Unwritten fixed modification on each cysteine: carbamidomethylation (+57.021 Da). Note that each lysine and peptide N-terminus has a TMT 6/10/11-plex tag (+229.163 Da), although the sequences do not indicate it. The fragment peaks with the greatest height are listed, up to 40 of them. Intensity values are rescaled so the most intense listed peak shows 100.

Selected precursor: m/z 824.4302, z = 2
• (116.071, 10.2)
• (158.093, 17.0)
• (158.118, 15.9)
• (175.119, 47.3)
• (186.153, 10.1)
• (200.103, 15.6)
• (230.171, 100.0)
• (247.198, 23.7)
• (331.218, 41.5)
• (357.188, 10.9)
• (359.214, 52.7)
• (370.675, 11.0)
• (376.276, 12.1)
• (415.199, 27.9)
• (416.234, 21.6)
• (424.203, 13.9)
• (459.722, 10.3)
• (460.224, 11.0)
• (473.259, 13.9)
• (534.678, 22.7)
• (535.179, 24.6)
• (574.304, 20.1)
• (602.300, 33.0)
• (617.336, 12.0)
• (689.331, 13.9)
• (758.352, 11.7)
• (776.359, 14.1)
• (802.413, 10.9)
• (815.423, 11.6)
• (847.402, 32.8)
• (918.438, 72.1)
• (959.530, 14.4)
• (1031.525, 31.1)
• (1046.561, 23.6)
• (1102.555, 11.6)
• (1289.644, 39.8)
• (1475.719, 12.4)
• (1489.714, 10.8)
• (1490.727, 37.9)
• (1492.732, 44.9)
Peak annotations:
175.119  y1
617.336  y6
959.530  y10
1046.561  y11
1289.644  y14
359.214  b1
416.234  b2
473.259  b3
602.300  b4
689.331  b5
776.359  b6
847.402  b7
918.438  b8
1031.525  b9
1102.555  b10
158.093  y1-NH3
357.188  y3-NH3
758.352  b6-H2O
331.218  a1
574.304  a4
815.423  precursor-H2O++
200.103  int(AQ)
230.171  whole tag
Candidates, best first:
1. EGGESSAALATAQAR, probability 0.99
Modifications: only the fixed ones
Formula: C64[13C]4H115N20[15N]O26
Matched intensity: 68%
Cleavages seen: 11 of 14
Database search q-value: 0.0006
Protein match: Tetratricopeptide repeat protein 32 (Ttc32, Q9DAC7)
Protein's organism: Mus musculus
Precursor neutral mass: 1646.846 Da
Order taken from the database: T11-A14

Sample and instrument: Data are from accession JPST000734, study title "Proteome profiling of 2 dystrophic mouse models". Sample from Mus musculus. The sample: strain: C57BL/6 background; material: tibialis anterior muscle; health: mixed: healthy and Duchenne muscular dystrophy models; time: 16 weeks of age; multiplexed genotypes: wild type, mdx, mdx52 (3 mice each); fraction: IEF fraction 44. Proteolysis was carried out with trypsin. Which instrument and fragmentation? Q Exactive and HCD.